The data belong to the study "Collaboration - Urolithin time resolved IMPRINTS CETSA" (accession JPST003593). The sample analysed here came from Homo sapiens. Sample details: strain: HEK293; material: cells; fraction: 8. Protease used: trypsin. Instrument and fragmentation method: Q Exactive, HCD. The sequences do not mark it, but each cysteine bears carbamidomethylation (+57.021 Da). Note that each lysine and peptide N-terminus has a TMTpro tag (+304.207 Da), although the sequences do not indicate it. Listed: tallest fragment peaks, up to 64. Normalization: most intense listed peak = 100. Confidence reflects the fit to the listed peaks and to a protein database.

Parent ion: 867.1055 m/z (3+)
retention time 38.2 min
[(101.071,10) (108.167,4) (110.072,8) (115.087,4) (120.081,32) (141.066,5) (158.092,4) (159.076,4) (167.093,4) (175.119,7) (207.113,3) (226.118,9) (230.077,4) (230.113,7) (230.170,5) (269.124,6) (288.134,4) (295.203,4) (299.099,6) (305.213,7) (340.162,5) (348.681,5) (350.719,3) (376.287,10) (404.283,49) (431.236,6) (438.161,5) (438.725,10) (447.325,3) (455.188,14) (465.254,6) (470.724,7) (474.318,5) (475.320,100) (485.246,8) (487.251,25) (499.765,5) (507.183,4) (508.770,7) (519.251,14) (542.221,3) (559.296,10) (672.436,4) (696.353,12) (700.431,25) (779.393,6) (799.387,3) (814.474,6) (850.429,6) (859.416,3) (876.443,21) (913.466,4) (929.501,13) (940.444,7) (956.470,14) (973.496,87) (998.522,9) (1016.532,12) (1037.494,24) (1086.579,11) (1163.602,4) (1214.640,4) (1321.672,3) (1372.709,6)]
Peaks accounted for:
101.07,imm Q
110.07,imm H
120.08,imm F
141.07,internal GT-H2O
158.09,y1-NH3
159.08,internal GT
175.12,y1
226.12,internal PQ
230.08,internal ND
230.11,internal TQ
305.21,intact tag
340.16,internal PQN
348.68,y5^2+
376.29,a1
404.28,b1
431.24,y3
438.73,y7-CH4SO^2+
447.33,a2
455.19,internal PQND
470.72,y7^2+
475.32,b2
487.25,y8-CH4SO^2+
519.25,y8^2+
542.22,internal PQNDS
559.30,y4
672.44,a4
696.35,y5
700.43,b4
779.39,y6-CH4SO
814.47,b5
876.44,y7-CH4SO
929.50,b6
940.44,y7
973.50,y8-CH4SO
998.52,b7-H2O
1016.53,b7
1037.49,y8
1086.58,y9-CH4SO
1163.60,b8
1214.64,y10-CH4SO
1321.67,b10
1372.71,y12-CH4SO
Top hit: VAPQNDSFGTQLPPM(ox)HQQQR
Estimated probability: 0.99
Modifications: oxidation on M15
Molecular formula: C105[13C]7H176N32[15N]2O35S
Precursor mass error: +0.5 ppm
Explained intensity: 84%
Bond coverage: 14 of 19
From protein: Isoform 2 of Far upstream element-binding protein 1 (FUBP1, Q96AE4-2)
Protein positions: 78-97
Taxon: Homo sapiens
Precursor neutral mass: 2598.295 Da